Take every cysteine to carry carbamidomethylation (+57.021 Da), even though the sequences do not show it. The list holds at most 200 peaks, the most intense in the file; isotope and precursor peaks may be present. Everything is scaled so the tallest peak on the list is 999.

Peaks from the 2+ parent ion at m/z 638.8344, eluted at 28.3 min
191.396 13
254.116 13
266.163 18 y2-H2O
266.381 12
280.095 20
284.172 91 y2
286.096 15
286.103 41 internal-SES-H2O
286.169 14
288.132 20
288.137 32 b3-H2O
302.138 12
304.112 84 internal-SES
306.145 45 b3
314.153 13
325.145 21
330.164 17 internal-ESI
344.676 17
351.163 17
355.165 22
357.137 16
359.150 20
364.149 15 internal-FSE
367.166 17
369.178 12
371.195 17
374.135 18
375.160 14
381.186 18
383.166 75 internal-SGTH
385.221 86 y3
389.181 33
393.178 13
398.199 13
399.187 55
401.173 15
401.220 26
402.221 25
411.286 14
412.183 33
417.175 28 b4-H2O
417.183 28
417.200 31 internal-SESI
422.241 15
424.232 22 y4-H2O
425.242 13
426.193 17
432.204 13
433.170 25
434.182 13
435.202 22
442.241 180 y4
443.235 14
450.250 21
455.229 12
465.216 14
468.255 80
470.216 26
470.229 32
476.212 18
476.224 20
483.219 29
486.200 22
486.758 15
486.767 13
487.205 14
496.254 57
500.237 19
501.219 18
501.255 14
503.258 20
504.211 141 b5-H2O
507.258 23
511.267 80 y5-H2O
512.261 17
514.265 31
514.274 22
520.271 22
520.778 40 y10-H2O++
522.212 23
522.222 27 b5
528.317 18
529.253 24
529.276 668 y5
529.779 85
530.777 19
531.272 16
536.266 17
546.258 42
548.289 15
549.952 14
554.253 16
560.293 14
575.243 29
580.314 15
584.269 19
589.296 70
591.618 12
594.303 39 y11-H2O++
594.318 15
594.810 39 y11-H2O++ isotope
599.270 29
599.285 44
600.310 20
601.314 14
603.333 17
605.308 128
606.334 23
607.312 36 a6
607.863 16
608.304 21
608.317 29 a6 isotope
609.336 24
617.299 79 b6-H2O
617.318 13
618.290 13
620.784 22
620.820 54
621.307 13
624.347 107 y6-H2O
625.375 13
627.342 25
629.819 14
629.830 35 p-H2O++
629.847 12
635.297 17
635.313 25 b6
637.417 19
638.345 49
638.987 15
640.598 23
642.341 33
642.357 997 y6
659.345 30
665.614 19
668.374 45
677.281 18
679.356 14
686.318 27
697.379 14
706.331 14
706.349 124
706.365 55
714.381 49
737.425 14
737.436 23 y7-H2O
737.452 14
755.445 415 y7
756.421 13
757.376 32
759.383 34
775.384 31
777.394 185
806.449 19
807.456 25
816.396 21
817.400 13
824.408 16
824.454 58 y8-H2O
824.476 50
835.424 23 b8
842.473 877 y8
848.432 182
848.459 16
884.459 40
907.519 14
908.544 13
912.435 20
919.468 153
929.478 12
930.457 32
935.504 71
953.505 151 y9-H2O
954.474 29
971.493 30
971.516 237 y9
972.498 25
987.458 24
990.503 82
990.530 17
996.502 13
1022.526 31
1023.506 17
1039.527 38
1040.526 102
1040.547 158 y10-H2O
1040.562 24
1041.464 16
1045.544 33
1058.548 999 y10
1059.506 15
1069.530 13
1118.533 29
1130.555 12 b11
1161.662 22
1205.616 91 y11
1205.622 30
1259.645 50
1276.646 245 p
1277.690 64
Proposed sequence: AFSESIISGTHK
Estimated confidence: 99%
Mods: none; Monoisotopic mass: 1275.6459 Da; Error: +6.5 ppm; Taxon: Chryseobacterium nematophagum

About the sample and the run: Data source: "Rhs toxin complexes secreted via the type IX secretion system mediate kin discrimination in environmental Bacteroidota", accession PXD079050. The sample derives from Chryseobacterium nematophagum. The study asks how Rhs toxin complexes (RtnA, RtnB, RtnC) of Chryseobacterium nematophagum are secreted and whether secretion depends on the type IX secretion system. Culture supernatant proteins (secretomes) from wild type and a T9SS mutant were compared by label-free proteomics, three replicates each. Sample conditions: material: culture supernatant (secreted proteins); time: overnight culture; extract: TCA precipitation. Digested with trypsin. Instrument used: timsTOF HT.